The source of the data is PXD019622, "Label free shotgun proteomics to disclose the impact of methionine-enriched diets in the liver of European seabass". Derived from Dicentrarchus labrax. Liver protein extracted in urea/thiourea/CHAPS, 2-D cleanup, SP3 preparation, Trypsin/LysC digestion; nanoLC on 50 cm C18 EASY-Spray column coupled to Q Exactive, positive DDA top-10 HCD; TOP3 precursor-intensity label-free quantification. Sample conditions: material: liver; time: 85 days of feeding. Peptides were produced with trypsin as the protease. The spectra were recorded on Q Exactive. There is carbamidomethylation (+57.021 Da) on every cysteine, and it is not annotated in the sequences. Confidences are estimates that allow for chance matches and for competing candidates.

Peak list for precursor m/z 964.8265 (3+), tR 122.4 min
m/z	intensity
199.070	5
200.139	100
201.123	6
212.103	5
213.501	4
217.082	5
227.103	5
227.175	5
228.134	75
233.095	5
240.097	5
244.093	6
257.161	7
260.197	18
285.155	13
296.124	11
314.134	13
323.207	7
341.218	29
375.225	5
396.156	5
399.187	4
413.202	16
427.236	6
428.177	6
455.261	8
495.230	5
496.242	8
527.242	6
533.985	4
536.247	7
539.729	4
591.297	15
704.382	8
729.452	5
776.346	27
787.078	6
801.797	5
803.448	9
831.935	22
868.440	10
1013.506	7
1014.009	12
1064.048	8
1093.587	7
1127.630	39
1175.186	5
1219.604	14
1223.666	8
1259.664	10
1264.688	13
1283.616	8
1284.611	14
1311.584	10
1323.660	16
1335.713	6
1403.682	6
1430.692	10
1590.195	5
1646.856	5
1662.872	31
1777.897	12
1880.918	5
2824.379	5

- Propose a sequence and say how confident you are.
  NILNPSEVTFDPETAHPNLVLSEDLK
Conf.: confident

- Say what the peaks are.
  199.070 (internal-SE-H2O) | 200.139 (a2) | 201.123 (internal-VT) | 212.103 (internal-NP) | 217.082 (internal-SE) | 227.103 (internal-PE) | 227.175 (internal-IL) | 228.134 (b2) | 260.197 (y2) | 296.124 (internal-PSE-H2O) | 314.134 (internal-PSE) | 323.207 (b3-H2O) | 341.218 (b3) | 375.225 (y3) | 399.187 (internal-PETA) | 413.202 (internal-PSEV) | 428.177 (internal-NPSE) | 455.261 (b4) | 536.247 (internal-PETAH) | 591.297 (y5) | 704.382 (y6) | 803.448 (y7) | 831.935 (y15²⁺) | 1013.506 (y18²⁺) | 1014.009 (y18²⁺ isotope) | 1127.630 (y10) | 1219.604 (y22²⁺) | 1264.688 (y11) | 1335.713 (y12) | 1662.872 (y15) | 1777.897 (y16)

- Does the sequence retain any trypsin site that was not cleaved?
  No, none.

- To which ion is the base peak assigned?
  The ion at m/z 200.139 is a2, corresponding to the first 2 residues (NI), charge 1+, minus CO.

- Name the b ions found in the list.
  b2, b3 and b4.